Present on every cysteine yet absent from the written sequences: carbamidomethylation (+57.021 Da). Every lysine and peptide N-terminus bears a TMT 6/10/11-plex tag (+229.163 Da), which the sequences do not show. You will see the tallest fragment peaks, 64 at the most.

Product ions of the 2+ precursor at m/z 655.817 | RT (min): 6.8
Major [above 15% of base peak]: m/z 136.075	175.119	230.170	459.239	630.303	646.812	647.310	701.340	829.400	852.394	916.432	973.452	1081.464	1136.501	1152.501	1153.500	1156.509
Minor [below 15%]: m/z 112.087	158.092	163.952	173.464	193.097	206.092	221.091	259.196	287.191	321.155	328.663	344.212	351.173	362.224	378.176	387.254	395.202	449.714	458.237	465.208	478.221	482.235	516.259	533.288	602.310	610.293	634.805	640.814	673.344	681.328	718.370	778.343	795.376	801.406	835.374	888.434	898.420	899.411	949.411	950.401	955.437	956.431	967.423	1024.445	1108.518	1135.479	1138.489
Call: GGDGNAQSGYR (very strong)
Chemical formula: C50[13C]4H84N17[15N]O20; Calculated monoisotopic mass: 1309.6214 Da; Bond coverage: 10 of 10; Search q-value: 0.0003; From protein: DUF2433 domain-containing protein (CTHT_0043510, G0S8V0); Protein positions: 741-751; Precursor neutral mass: 1309.619 Da; Stretches of unproven order: none
Labelled peaks: 112.09 imm(R-NH3); 136.08 imm(Y); 158.09 y1-NH3; 175.12 y1; 193.10 internal-GY-CO; 221.09 internal-GY; 230.17 whole tag; 259.20 a1; 287.19 b1; 321.16 y2-NH3; 344.21 b2; 378.18 y3-NH3; 395.20 y3; 459.24 b3; 465.21 y4-NH3; 482.24 y4; 516.26 b4; 602.31 a5; 610.29 y5; 630.30 b5; 646.81 prec-H2O 2+; 647.31 prec-NH3 2+; 673.34 a6; 681.33 y6; 701.34 b6; 778.34 y7-NH3; 795.38 y7; 801.41 a7; 829.40 b7; 835.37 y8-NH3; 852.39 y8; 888.43 a8; 898.42 b8-H2O; 899.41 b8-NH3; 916.43 b8; 949.41 y9-H2O; 950.40 y9-NH3; 955.44 b9-H2O; 956.43 b9-NH3; 967.42 y9; 973.45 b9; 1024.45 y10

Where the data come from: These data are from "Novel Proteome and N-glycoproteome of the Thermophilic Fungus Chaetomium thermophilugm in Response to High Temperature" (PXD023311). The biological material was derived from Thermochaetoides thermophila. Sample details: strain: CGMCC 3.17990; material: mycelium; medium: CCM medium; time: 3 days growth; temperature: 30, 50 and 55 °C mixed in one TMT set; fraction: 4. Protein digestion was performed with trypsin. Instrument = Q Exactive Plus; fragmentation = HCD.